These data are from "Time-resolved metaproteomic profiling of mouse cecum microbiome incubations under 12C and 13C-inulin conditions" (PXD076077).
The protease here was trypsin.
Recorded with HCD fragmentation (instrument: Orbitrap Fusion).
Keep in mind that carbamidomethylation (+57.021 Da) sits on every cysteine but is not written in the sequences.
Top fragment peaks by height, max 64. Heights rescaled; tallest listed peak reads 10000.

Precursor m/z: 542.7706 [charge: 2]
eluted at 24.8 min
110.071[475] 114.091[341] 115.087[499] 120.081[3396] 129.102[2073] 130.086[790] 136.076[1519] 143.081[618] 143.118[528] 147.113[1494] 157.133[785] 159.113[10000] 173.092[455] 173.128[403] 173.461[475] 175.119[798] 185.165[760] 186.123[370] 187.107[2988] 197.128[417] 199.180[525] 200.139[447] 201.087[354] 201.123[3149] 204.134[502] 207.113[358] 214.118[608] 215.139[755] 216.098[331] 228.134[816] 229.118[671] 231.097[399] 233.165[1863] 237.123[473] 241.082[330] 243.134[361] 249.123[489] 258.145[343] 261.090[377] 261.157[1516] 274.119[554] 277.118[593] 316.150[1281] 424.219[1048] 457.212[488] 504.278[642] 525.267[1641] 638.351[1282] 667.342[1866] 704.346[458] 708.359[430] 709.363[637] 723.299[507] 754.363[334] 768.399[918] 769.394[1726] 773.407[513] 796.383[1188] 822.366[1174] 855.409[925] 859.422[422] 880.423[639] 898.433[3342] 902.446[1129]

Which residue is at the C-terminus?
K (lysine).

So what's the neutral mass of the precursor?
First m/z − 1.00728, then × 2: 1083.527 Da.

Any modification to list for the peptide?
No, none.

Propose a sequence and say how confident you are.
{"SVEMLTYNK": 0.99}

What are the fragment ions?
| m/z | ion |
|---|---|
| 147.113 | y1+ +K |
| 261.157 | y2+ +N |
| 424.219 | y3+ +Y |
| 525.267 | y4+ +T |
| 638.351 | y5+ +L |
| 769.394 | y6+ +M |
| 898.433 | y7+ +E |
| 187.107 | b2+ +SV |
| 316.150 | b3+ +E |
| 129.102 | y1-H2O+ |
| 130.086 | y1-NH3+ |
| 880.423 | y7-H2O+ |
| 159.113 | a2+ |
| 197.128 | int. LT-H2O |
| 201.123 | int. VE-CO |
| 215.139 | int. LT |
| 229.118 | int. VE |
| 261.090 | int. EM |
| 136.076 | immonium Y |

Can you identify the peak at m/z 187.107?
The peak at m/z 187.107 is assigned to b2+, which represents the first 2 residues (SV), charge 1+.

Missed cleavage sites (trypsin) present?
Count: 0.

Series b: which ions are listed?
b2 and b3.